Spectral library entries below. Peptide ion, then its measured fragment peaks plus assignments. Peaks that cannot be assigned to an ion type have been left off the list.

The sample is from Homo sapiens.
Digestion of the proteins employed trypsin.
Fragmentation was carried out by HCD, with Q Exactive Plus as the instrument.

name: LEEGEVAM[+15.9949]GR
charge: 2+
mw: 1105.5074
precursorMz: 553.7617
mz_values: [102.055,175.119,187.071,215.139,232.140,243.134,298.103,316.114,379.175,386.214,450.212,485.283,549.281,614.326,671.347,678.324,735.344,800.389,864.387,929.431,993.430]
intensity_values: [23,23,16,100,13,64,9,8,12,20,40,25,28,8,46,8,34,82,42,13,9]
ann: ["immonium E","y1","EG internal","a2","y2","b2","EEG-H2O internal","EEG internal","y3","y4-CH4SO","y4","y5-CH4SO","y5","y6-CH4SO","y7-CH4SO","y6","y7","y8-CH4SO","y8","y9-CH4SO","y9"]
Confidence: 99%

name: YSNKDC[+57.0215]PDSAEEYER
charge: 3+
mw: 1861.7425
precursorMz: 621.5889
mz_values: [102.055,136.076,175.119,185.092,213.087,223.108,251.102,304.162,445.204,467.225,578.255,596.267,608.267,707.300,725.310,768.296,796.347,883.378,998.404,1077.445,1095.458,1255.487,1370.514]
intensity_values: [7,100,16,3,10,17,7,5,4,14,4,18,3,4,26,6,14,21,6,3,11,4,4]
ann: ["immonium E","immonium Y","y1","PD-CO internal","PD internal","a2","b2","y2","SNKD internal","y3","y4-H2O","y4","b5","y5-H2O","y5","b6","y6","y7","y8","y9-H2O","y9","y10","y11"]
Confidence: 99%

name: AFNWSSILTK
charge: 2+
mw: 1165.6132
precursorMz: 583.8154
mz_values: [120.081,129.102,130.086,147.113,159.091,191.118,201.123,215.139,219.112,248.160,262.118,272.175,273.134,301.129,333.154,361.244,474.327,561.361,648.392,834.475,931.485,948.514]
intensity_values: [100,17,9,14,12,60,4,4,22,14,7,4,11,6,7,11,5,10,31,17,8,20]
ann: ["immonium F","y1-H2O","y1-NH3","y1","immonium W","a2","SI internal","LT internal","b2","y2","FN internal","y5-H2O++","NW-CO internal","NW internal","b3","y3","y4","y5","y6","y7","y8-NH3","y8"]
Confidence: 99%